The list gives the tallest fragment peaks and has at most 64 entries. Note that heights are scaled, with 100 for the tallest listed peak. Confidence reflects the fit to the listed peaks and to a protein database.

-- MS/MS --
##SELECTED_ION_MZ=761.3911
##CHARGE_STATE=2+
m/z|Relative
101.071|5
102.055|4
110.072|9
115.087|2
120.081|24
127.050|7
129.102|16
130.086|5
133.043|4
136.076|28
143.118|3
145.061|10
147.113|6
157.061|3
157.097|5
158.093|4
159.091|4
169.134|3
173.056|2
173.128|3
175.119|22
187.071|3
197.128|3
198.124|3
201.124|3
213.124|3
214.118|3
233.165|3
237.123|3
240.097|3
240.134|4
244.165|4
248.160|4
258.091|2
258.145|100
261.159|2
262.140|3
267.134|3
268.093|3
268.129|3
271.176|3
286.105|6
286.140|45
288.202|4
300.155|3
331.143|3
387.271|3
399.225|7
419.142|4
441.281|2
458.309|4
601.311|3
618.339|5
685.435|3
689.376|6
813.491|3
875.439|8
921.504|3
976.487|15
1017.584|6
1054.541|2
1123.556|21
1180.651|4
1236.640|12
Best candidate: [+57.0215]-DLLFTDAAC[+57.0215]GLLR (0.80); or D[+57.0215]LLFTDAAC[+57.0215]GLLR (0.10)
These differ only in where the modification sits.
Fragment annotation, assuming the first: imm(F) 120.081, imm(C(cam)) 133.043, a1 145.061, y1-NH3 158.093, b1 173.056, y1 175.119, int. DA 187.071, int. LF-CO 233.165, a2 258.145, int. LF 261.159, b2-H2O 268.129, y2-NH3 271.176, b2 286.140, y2 288.202, int. C[+57.0215]GL 331.143, b3 399.225, y4-NH3 441.281, y4 458.309, y5-NH3 601.311, y5 618.339, y6 689.376, y8 875.439, y9 976.487, y10 1123.556, y11 1236.640

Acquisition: Taxon: Rattus norvegicus. Conditions of this sample: method: nanoLC-MS/MS, data-dependent acquisition, label-free. Digestion of the proteins employed trypsin.